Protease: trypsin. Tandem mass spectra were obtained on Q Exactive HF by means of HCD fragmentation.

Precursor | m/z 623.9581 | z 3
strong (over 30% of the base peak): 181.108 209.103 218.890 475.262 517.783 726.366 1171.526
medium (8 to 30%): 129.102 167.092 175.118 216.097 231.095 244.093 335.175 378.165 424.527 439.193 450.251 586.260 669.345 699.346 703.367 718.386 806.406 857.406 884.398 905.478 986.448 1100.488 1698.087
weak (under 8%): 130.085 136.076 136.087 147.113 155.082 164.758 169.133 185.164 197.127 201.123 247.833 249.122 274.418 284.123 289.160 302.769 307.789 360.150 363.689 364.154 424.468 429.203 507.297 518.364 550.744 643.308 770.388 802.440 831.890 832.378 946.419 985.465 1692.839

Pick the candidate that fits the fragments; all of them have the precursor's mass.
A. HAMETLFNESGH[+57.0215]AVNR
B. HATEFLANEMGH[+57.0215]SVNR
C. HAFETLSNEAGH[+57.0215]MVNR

Answer: B
b and y ions matched to peaks: 3 for A, 18 for B and 9 for C.

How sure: fairly confident, 90%
Assigned peaks: {"175.12": "y1", "289.16": "y2", "475.26": "y4", "669.35": "y5", "335.18": "y5^2+", "726.37": "y6", "363.69": "y6^2+", "857.41": "y7", "429.20": "y7^2+", "986.45": "y8", "1100.49": "y9", "550.74": "y9^2+", "1171.53": "y10", "209.10": "b2", "439.19": "b4", "586.26": "b5", "699.35": "b6", "770.39": "b7", "181.11": "a2", "216.10": "internal NE-CO", "231.10": "internal TE", "244.09": "internal NE", "378.17": "internal TEF"}